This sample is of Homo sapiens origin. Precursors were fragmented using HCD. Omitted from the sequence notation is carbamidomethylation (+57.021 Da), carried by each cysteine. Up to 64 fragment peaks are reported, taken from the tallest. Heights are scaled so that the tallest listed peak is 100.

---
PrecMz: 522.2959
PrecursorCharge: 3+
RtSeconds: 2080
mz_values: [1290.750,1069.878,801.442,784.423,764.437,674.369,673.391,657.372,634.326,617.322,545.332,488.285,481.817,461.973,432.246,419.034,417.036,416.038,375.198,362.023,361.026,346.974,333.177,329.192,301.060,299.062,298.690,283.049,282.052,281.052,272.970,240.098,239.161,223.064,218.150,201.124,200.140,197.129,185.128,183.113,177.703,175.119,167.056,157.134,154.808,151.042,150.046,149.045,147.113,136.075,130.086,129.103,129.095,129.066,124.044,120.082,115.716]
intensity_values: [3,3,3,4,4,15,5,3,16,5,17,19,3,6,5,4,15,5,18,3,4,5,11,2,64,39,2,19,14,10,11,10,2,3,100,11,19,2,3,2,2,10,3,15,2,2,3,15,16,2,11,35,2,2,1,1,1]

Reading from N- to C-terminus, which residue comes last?
Lysine, i.e. K.

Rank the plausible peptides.
KHKELQQQLVDAK (90%)

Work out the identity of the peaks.
y1-H2O 129.103 | y1-NH3 130.086 | y1 147.113 | y2-H2O 200.140 | y2-NH3 201.124 | y2 218.150 | y3 333.177 | y4 432.246 | y5 545.332 | y6 673.391 | b11++ 674.369 | b6 764.437 | y7-NH3 784.423 | y7 801.442

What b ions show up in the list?
b6 and b11.

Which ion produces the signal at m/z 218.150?
Ion: y2. m/z: 218.150. Corresponds to the last 2 residues (AK), charge 1+.

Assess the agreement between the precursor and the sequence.
The theoretical value, m/z 522.2984, yields a relative error of -4.7 ppm.

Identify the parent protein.
Gamma-taxilin (TXLNG, Q9NUQ3), residues 295 to 307.